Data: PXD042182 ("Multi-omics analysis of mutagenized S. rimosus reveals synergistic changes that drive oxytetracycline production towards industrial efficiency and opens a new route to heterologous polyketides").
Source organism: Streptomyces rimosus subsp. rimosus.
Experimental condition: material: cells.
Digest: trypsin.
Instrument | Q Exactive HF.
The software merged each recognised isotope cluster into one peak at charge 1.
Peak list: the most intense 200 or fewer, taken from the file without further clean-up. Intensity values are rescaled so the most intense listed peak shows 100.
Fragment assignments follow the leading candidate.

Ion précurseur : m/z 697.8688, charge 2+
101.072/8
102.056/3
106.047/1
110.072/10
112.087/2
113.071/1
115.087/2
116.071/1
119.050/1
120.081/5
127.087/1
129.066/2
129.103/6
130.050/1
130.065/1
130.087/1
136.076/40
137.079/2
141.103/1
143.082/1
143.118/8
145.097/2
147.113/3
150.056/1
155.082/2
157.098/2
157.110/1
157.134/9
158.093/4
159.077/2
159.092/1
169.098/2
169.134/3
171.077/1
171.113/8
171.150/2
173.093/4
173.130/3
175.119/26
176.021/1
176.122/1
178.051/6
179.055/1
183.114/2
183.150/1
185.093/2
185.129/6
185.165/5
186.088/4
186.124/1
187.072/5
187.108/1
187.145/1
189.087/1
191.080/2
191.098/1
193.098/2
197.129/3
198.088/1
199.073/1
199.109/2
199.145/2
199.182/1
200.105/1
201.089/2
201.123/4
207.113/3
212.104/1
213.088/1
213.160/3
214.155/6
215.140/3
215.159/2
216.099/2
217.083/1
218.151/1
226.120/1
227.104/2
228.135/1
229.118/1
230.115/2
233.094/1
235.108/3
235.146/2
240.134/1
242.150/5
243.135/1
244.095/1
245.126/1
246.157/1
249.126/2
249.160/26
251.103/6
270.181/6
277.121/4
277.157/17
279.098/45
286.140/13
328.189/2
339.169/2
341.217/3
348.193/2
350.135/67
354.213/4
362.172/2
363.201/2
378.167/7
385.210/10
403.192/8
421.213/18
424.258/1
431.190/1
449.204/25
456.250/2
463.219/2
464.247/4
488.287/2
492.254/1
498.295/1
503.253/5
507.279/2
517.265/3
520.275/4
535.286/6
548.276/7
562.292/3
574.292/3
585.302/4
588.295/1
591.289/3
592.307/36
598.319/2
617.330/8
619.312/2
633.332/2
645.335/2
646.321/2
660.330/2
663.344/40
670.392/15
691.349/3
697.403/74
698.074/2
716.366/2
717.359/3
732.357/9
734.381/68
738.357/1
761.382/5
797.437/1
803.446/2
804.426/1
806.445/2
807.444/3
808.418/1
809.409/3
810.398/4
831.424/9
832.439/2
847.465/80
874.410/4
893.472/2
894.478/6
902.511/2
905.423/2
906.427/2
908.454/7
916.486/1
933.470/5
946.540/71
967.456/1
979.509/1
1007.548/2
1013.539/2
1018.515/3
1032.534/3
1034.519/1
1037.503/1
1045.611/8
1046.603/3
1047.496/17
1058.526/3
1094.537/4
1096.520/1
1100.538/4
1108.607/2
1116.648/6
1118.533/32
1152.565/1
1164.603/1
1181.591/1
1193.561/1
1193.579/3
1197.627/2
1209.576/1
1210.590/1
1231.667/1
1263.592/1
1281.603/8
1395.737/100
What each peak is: 101.072 -> internal AG-CO | 112.087 -> imm. R-NH3 | 115.087 -> internal AA-CO | 129.066 -> internal AG | 136.076 -> imm. Y | 137.079 -> imm. Y isotope | 143.082 -> internal AA | 143.118 -> internal AV-CO | 145.097 -> internal AT-CO | 155.082 -> internal AT-H2O | 157.110 -> y1-H2O | 157.134 -> internal IA-CO | 158.093 -> y1-NH3 | 159.077 -> internal DA-CO | 171.077 -> internal TS-H2O | 171.113 -> internal AV | 171.150 -> internal VV-CO | 173.093 -> internal AT | 175.119 -> y1 | 176.122 -> y1 isotope | 185.129 -> internal IA | 185.165 -> internal VI-CO | 187.072 -> internal DA | 189.087 -> internal TS | 199.145 -> internal VV | 200.105 -> internal AAG | 212.104 -> internal GAT-H2O | 213.160 -> internal VI | 230.115 -> internal GAT | 245.126 -> y2-NH3 | 251.103 -> a2 | 270.181 -> internal AVV | 279.098 -> b2 | 286.140 -> internal DAV | 350.135 -> b3 | 363.201 -> y3 | 385.210 -> internal DAVV | 421.213 -> a4 | 431.190 -> b4-H2O | 449.204 -> b4 | 464.247 -> y4 | 520.275 -> a5 | 535.286 -> y5 | 548.276 -> b5 | 574.292 -> y6-H2O | 592.307 -> y6 | 645.335 -> y7-H2O | 646.321 -> y7-NH3 | 663.344 -> y7 | 716.366 -> y8-H2O | 717.359 -> y8-NH3 | 734.381 -> y8 | 847.465 -> y9 | 946.540 -> y10 | 1032.534 -> b11 | 1045.611 -> y11 | 1116.648 -> y12 | 1231.667 -> y13
Assignment: YDAVVIAAGATTSR
Reliability: near certain, 99%
Lower-ranked matches: none
Modified residues: none
Chemical formula: C60H99N17O21
Theoretical neutral mass: 1393.7201 Da
Bond coverage: 12 of 13
Protein's organism: Streptomyces rimosus
Measured neutral mass: 1393.723 Da
Residues the ladder does not order: T12-S13